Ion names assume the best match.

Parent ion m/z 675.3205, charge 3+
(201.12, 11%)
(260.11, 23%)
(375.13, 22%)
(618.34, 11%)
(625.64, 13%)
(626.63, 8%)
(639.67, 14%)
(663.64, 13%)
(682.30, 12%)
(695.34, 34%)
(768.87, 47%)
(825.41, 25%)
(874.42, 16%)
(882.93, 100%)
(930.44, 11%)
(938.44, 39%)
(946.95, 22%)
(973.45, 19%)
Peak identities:
882.93 → y14(2+)
768.87 → y12(2+)
938.44 → y15-17(2+)
695.34 → y11(2+)
825.41 → y13(2+)
260.11 → b2
946.95 → y15(2+)
375.13 → b3
973.45 → y7
874.42 → y14-17(2+)
682.30 → y5
Putative peptide: MQDLFSSNKYKENYEK [high, 90%]
Elemental formula: C89H134N22O30S | Share of listed intensity explained: 82% | Bonds covered: 7 of 15 | Protein match: Nebulin (Neb, A0A571BF58) | Protein positions: 87-102 | Organism: Mus musculus | Measured neutral mass: 2022.940 Da | Order not shown by the fragments: S6-K9, Y10-K11, E12-K16

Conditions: The biological material was derived from Mus musculus. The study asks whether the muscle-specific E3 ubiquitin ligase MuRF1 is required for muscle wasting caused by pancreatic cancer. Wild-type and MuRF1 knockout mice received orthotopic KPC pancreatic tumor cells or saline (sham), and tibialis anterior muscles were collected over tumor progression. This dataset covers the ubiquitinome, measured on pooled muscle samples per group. Recorded for this sample: material: tibialis anterior muscle (pooled); extract: diGly (K-ε-GG) ubiquitin remnant peptide enrichment. Enzyme: trypsin. The measurements used Orbitrap Fusion Lumos as the mass spectrometer and HCD for fragmentation.